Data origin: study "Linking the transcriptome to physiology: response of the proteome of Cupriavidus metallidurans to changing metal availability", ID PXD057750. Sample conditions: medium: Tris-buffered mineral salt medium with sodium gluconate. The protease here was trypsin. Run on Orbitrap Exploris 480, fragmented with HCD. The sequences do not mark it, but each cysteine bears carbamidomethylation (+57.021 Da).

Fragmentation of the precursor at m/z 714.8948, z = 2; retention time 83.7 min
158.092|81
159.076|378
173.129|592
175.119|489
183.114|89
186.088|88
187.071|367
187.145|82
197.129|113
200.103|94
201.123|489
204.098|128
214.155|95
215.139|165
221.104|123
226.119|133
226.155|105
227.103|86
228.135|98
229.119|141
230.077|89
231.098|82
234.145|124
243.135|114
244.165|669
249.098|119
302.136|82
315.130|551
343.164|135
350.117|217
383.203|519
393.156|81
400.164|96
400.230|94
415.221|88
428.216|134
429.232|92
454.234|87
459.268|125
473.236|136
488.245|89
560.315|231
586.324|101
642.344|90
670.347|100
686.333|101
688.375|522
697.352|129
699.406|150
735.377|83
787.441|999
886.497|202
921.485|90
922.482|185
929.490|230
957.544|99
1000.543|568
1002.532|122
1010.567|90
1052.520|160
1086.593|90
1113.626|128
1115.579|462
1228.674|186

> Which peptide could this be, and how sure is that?
SLLN(deam)NVVQTGVQR (prob. 99%)

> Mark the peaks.
175.12 (y1), 459.27 (y4), 560.32 (y5), 688.38 (y6), 787.44 (y7), 886.50 (y8), 1000.54 (y9), 1115.58 (y10), 1228.67 (y11), 201.12 (b2), 429.23 (b4), 642.34 (b6), 158.09 (y1-NH3), 183.11 (b2-H2O), 173.13 (a2), 159.08 (internal TG), 228.14 (internal VQ), 229.12 (internal LN(deam)), 230.08 (internal N(deam)N), 428.22 (internal N(deam)NVV)

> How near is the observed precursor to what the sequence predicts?
The error is +1.3 ppm, given a calculated m/z of 714.8939.

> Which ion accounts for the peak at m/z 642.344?
m/z: 642.344 | Ion: b6 | Description: the first 6 residues (SLLNNV), charge 1+